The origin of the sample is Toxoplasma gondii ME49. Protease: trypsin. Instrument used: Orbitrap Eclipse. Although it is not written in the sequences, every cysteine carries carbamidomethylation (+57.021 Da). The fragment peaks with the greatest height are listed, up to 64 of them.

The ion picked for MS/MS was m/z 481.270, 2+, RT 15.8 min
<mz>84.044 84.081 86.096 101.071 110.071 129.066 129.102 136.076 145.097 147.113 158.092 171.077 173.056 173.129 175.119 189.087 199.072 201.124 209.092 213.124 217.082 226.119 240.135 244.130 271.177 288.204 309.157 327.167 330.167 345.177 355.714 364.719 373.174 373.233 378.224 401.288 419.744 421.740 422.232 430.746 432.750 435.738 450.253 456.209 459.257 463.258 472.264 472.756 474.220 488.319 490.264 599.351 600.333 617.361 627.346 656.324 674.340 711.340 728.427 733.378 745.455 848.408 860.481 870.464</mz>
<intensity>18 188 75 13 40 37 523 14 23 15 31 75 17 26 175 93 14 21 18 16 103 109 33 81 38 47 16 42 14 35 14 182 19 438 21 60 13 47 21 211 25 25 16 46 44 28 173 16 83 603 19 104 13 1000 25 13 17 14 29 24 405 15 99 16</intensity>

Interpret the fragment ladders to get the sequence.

The precursor m/z of 481.270 at charge 2+ translates to a neutral mass of 960.525 Da.

The y series goes from the C-terminus, and its starting value is water plus a proton (19.018):
y1 175.119: +156.101 = R
y2 288.204: +113.085 = L/I
y3 401.288: +113.084 = L/I
y4 488.319: +87.031 = S
y5 617.361: +129.042 = E
y6 745.455: +128.094 = K
y7 860.481: +115.026 = D
From: last y ion; to: whole peptide (MH+); difference: 101.05 = T

b ions in order from the N-terminus, measured from a proton (1.007):
b2 217.082: +216.075 = a mass that would fit D + T, or E + S
b3 345.177: +128.095 = K
b4 474.220: +129.043 = E
b6 674.340: +200.120 = a mass that would fit L/I + S, or T + V
Remainder from the last b ion to MH+ minus water: 269.18 = a mass that would fit L/I + R

The matching sequence is TDKESLLR, which has a calculated mass of 960.524 Da. The masses do not tell L from I, so that choice is not read from the ladders.

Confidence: confident, 99%
Fragment annotation: immonium E-H2O at 84.044; immonium K-NH3 at 84.081; immonium L/I at 86.096; y1-NH3 at 158.092; int. SL-CO at 173.129; y1 at 175.119; a2 at 189.087; b2-H2O at 199.072; int. SL at 201.124; b2 at 217.082; int. DK at 244.130; y2-NH3 at 271.177; y2 at 288.204; b3-H2O at 327.167; int. ESL at 330.167; b3 at 345.177; y6-NH3++ at 364.719; int. DKE at 373.174; y6++ at 373.233; y3 at 401.288; y7-H2O++ at 421.740; y7-NH3++ at 422.232; y7++ at 430.746; b4-H2O at 456.209; p-H2O++ at 472.264; p-NH3++ at 472.756; b4 at 474.220; y4 at 488.319; y5-H2O at 599.351; y5-NH3 at 600.333; y5 at 617.361; b6-H2O at 656.324; b6 at 674.340; y6-NH3 at 728.427; y6 at 745.455; y7 at 860.481